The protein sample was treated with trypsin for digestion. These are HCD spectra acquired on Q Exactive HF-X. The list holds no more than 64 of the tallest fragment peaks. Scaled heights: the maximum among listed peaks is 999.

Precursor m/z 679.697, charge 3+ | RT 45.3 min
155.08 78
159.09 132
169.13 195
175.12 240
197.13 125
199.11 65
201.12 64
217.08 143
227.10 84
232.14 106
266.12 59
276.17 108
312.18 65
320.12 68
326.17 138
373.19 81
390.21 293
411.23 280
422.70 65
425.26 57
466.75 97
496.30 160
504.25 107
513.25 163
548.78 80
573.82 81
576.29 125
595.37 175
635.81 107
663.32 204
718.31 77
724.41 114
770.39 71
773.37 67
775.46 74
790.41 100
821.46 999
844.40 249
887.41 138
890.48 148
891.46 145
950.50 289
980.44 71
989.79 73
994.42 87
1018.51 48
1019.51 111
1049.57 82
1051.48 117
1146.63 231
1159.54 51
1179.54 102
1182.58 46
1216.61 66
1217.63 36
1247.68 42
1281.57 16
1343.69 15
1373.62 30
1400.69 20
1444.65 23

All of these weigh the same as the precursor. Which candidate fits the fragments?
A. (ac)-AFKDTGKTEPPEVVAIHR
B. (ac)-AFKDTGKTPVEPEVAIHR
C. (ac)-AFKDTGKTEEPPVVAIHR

B
Series b and y, matched ions: 11 for A, 17 for B and 11 for C.

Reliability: high, 99%
Fragment ions:
  175.12 y1
  312.18 y2
  425.26 y3
  496.30 y4
  595.37 y5
  724.41 y6
  821.46 y7
  411.23 y7²⁺
  950.50 y8
  1049.57 y9
  1146.63 y10
  573.82 y10²⁺
  1247.68 y11
  504.25 b4
  790.41 b7
  891.46 b8
  1216.61 b11
  466.75 y8-H2O²⁺
  773.37 b7-NH3
  169.13 int. PV-CO
  197.13 int. PV
  199.11 int. TP
  217.08 int. DT
  227.10 int. EP
  276.17 int. FK
  326.17 int. PVE